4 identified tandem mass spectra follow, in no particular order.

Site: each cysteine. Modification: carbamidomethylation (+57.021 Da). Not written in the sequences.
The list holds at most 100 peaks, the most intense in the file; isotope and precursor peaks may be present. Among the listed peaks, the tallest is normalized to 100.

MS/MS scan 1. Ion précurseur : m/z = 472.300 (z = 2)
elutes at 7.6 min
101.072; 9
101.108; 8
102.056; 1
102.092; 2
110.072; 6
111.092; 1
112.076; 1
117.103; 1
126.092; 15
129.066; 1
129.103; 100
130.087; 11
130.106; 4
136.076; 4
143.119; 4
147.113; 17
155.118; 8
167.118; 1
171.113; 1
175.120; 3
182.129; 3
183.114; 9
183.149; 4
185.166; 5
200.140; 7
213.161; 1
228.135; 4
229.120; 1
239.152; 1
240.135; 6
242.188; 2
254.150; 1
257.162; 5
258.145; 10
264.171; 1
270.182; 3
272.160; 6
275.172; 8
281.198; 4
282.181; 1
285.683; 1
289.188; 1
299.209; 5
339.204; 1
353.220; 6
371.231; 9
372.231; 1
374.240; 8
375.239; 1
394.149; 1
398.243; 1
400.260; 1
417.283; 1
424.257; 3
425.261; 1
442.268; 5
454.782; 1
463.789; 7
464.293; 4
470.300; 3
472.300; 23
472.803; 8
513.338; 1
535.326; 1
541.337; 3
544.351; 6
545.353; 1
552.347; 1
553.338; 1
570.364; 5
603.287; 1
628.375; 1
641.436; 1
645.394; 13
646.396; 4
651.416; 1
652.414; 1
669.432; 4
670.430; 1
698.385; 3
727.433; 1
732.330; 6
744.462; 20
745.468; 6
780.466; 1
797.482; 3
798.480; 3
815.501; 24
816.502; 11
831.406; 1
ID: KLISQVQK (confidence 0.98)
Share of listed intensity explained: 56%
Protein: Condensin-2 complex subunit D3 (NCAPD3, P42695)
Neutral mass: 942.585 Da
Order not fixed by the main ion series: I3-Q5
Peak annotations: 101.072 = immonium Q, 101.108 = a1, 129.103 = y1-H2O, 130.087 = y1-NH3, 130.106 = y1-H2O+i, 147.113 = y1, 242.188 = b2, 257.162 = y2-H2O, 258.145 = y2-NH3, 275.172 = y2, 285.683 = b5²⁺, 374.240 = y3, 442.268 = int(LISQ), 463.789 = p-NH3²⁺, 464.293 = p-NH3²⁺+i, 472.300 = p²⁺, 472.803 = p²⁺+i, 552.347 = b5-H2O, 553.338 = b5-NH3, 570.364 = b5, 641.436 = a6, 651.416 = b6-H2O, 669.432 = b6, 670.430 = b6+i, 780.466 = b7-NH3, 815.501 = y7, 816.502 = y7+i

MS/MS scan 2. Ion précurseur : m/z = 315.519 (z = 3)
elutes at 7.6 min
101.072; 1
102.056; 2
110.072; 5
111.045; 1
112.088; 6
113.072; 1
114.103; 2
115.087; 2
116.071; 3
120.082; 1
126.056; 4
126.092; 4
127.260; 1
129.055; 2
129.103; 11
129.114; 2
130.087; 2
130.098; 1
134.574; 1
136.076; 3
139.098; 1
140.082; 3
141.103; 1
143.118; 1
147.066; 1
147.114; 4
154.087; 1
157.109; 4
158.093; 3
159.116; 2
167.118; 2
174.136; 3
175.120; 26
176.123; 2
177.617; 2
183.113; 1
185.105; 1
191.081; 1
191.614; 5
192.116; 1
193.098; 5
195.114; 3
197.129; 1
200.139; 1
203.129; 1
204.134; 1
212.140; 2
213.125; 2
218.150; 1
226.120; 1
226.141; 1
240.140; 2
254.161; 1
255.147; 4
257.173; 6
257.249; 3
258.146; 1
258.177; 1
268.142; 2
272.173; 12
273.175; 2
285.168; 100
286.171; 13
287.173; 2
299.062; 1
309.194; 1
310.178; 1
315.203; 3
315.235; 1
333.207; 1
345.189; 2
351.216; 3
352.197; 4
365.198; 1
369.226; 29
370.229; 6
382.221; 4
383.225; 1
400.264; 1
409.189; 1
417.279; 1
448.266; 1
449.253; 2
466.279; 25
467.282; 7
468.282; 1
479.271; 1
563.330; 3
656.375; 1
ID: RQPPPPPR (confidence 0.99)
Share of listed intensity explained: 76%
Protein: Helicase SRCAP (SRCAP, Q6ZRS2)
Neutral mass: 943.535 Da
Order not fixed by the main ion series: R1-Q2
Peak annotations: 101.072 = immonium Q, 112.088 = immonium R-NH3, 129.114 = a1, 134.574 = b2-NH3²⁺, 157.109 = y1-H2O, 158.093 = y1-NH3, 167.118 = int(PP-CO), 175.120 = y1, 176.123 = y1+i, 191.614 = b3²⁺, 192.116 = b3²⁺+i, 195.114 = int(PP), 226.120 = int(QP), 240.140 = b4²⁺, 254.161 = y2-H2O, 255.147 = y2-NH3, 257.173 = a2, 258.177 = a2+i, 268.142 = b2-NH3, 272.173 = y2, 273.175 = y2+i, 285.168 = b2, 286.171 = b2+i, 287.173 = b2+2i, 351.216 = y3-H2O, 352.197 = y3-NH3, 365.198 = b3-NH3, 369.226 = y3, 370.229 = y3+i, 382.221 = b3, 383.225 = b3+i, 448.266 = y4-H2O, 449.253 = y4-NH3, 466.279 = y4, 467.282 = y4+i, 468.282 = y4+2i, 479.271 = b4, 563.330 = y5

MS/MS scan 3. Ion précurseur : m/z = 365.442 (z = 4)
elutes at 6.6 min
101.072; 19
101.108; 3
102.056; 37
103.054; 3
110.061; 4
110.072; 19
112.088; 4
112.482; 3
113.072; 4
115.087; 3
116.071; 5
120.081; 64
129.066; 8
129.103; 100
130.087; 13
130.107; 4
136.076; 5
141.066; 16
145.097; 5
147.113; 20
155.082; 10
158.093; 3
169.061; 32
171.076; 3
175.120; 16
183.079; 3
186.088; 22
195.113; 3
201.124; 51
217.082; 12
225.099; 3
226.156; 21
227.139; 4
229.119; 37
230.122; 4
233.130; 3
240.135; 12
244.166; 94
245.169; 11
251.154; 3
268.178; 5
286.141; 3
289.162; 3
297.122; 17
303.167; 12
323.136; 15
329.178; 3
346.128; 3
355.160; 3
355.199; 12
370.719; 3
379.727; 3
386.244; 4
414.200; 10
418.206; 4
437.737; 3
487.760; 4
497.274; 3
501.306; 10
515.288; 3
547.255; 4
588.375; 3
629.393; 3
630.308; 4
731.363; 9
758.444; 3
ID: VEGQATDEKKEPK (confidence 0.99)
Share of listed intensity explained: 58%
Protein: SWI/SNF complex subunit SMARCC2 (SMARCC2, Q8TAQ2)
Neutral mass: 1457.739 Da
Order not fixed by the main ion series: V1-E2, T6-D7, K10-E11
Peak annotations: 101.072 = immonium Q, 101.108 = immonium K, 102.056 = immonium E, 129.103 = y1-H2O, 130.087 = y1-NH3, 130.107 = y1-H2O+i, 147.113 = y1, 201.124 = a2, 226.156 = y2-H2O, 227.139 = y2-NH3, 229.119 = b2, 230.122 = b2+i, 244.166 = y2, 245.169 = y2+i, 251.154 = y4²⁺, 286.141 = b3, 346.128 = int(TDE), 355.199 = y3-H2O, 370.719 = y6-H2O²⁺, 379.727 = y6²⁺, 386.244 = int(EKK), 414.200 = b4, 487.760 = y8²⁺, 501.306 = y4, 629.393 = y5, 758.444 = y6

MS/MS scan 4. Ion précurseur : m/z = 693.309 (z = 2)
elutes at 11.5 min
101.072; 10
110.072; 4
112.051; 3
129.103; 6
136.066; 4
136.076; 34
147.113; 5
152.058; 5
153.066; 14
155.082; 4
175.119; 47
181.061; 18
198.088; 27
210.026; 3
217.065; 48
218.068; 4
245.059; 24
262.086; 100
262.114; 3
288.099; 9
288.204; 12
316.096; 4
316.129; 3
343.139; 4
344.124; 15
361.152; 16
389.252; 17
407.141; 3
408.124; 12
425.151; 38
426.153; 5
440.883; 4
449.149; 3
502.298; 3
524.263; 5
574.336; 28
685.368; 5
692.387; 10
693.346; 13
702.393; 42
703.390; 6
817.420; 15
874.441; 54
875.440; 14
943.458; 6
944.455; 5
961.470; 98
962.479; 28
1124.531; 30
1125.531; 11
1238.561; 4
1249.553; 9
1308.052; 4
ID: M[Oxidation]NYSGDQGQTIR (confidence 0.99)
Share of listed intensity explained: 77%
Protein: E3 ubiquitin-protein ligase UBR4 (UBR4, Q5T4S7)
Neutral mass: 1384.603 Da
Order not fixed by the main ion series: M1-N2, G8-Q9
Peak annotations: 101.072 = immonium Q, 136.076 = immonium Y, 175.119 = y1, 198.088 = b2-CH4SO, 245.059 = b2-NH3, 262.086 = b2, 288.204 = y2, 361.152 = b3-CH4SO, 389.252 = y3, 407.141 = b3-H2O, 408.124 = b3-NH3, 425.151 = b3, 426.153 = b3+i, 574.336 = y5, 685.368 = y6-NH3, 702.393 = y6, 703.390 = y6+i, 817.420 = y7, 874.441 = y8, 875.440 = y8+i, 943.458 = y9-H2O, 944.455 = y9-H2O+i, 961.470 = y9, 962.479 = y9+i, 1124.531 = y10, 1125.531 = y10+i

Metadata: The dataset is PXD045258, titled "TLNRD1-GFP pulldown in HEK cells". The origin of the sample is Homo sapiens. Experimental condition: strain: HEK293T; material: cell lysate; genotype: transient expression of GFP-TLNRD1; treatment: GFP-TLNRD1 bait; medium: DMEM with 10% fetal bovine serum; extract: GFP-Trap pulldown. Enzyme: trypsin. Instrument = Orbitrap Fusion Lumos; fragmentation = HCD.